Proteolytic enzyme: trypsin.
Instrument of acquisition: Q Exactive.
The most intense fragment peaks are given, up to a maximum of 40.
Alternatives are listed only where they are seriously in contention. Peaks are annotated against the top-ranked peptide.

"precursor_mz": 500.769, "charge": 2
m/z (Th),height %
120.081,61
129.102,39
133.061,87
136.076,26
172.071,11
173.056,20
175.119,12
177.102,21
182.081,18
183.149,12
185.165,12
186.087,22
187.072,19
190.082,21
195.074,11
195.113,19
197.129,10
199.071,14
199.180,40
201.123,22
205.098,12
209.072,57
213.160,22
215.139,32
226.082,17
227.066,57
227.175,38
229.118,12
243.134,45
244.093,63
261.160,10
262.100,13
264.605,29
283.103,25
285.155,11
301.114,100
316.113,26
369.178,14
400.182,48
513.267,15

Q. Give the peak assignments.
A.
m/z 133.06: y1
m/z 262.10: y2
m/z 173.06: b2
m/z 301.11: b3
m/z 400.18: b4
m/z 513.27: b5
m/z 244.09: y2-H2O
m/z 283.10: b3-H2O
m/z 285.16: int. GQV

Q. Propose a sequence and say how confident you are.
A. DGQVILLEN
P(correct): 0.99